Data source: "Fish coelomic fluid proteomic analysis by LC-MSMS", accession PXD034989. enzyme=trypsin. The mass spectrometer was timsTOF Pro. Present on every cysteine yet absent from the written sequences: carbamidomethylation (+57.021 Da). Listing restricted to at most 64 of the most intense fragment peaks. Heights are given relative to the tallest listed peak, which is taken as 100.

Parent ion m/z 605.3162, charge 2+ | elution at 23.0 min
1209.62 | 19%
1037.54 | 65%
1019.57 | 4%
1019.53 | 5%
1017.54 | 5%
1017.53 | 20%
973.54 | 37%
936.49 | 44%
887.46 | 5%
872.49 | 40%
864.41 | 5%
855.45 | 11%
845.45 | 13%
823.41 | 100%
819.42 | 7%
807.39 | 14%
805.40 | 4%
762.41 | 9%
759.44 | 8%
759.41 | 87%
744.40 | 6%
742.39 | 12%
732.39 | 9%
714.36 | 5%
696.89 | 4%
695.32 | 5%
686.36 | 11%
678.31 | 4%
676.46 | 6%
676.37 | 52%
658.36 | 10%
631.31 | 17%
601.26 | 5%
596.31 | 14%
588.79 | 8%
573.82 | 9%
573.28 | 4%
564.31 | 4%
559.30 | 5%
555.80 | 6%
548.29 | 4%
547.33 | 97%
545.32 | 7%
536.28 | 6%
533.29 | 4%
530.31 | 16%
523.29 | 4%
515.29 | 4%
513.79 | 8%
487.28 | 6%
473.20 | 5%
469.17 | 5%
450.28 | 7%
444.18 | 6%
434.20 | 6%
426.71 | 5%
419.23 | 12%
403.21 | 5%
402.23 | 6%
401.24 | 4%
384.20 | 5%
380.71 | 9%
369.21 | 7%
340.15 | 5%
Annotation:
- y3 +FRK, 450.28
- y4 +P, 547.33
- y5 +E, 676.37
- y6 +M(+15.99), 823.41
- y7 +I, 936.49
- y8 +T, 1037.54
- y4-NH3, 530.31
- y5-H2O, 658.36
- y6-CH4SO, 759.41
- y6-H2O, 805.40
- y6-H2O++, 403.21
- y7-CH4SO, 872.49
- y8-CH4SO, 973.54
- y8-H2O, 1019.53
- b4-H2O, 369.21
- precursor-H2O++, 596.31
- precursor, 1209.62
Match: TATIM(+15.99)EPFRK, confident
Mods: oxidation on M5
Error: -3.7 ppm
Bond coverage: 6 of 9
Order not shown by the fragments: T1-A2, F8-K10